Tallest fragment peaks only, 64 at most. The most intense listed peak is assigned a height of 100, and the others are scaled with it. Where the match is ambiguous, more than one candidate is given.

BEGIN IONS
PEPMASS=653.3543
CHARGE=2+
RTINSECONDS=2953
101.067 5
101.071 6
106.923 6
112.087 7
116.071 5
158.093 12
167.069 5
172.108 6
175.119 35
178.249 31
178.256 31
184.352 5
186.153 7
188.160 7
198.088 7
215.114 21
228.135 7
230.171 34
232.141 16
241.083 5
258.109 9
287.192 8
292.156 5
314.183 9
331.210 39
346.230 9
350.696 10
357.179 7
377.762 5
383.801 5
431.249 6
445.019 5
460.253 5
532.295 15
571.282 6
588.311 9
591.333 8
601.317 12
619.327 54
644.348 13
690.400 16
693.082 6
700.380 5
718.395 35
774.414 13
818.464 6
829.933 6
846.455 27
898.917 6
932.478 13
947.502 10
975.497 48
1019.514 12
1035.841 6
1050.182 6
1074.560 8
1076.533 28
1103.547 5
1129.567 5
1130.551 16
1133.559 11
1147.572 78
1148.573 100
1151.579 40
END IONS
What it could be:
1. (tmt)-GSGTSVQEVGR (0.99)
Modifications: a TMT 6/10/11-plex tag on the N-terminus; Precursor mass error: +4.1 ppm; Backbone bonds with an ion: 10 of 10; Precursor neutral mass: 1304.694 Da
Peaks accounted for:
Imm-Q 101.071
Imm-R-NH3 112.087
y1-NH3 158.093
y1 175.119
y2-NH3 215.114
internal VQ 228.135
cleaved tag 230.171
y2 232.141
internal QE 258.109
b1 287.192
y3-NH3 314.183
y3 331.210
a2 346.230
internal VQE 357.179
b3 431.249
y4 460.253
b4 532.295
y5-NH3 571.282
y5 588.311
a5 591.333
b5-H2O 601.317
b5 619.327
precursor-H2O²⁺ 644.348
a6 690.400
b6-H2O 700.380
b6 718.395
y7 774.414
a7 818.464
b7 846.455
y9 932.478
a8 947.502
b8 975.497
y10 1019.514
b9 1074.560

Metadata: This sample is of Desulfitobacterium hafniense DCB-2 origin. Experimental condition: strain: DCB-2; material: cells; extract: OFF-Gel peptide fraction; fraction: 02. Cleavage enzyme: trypsin. Spectra were acquired by HCD fragmentation; the instrument was Orbitrap Fusion Lumos.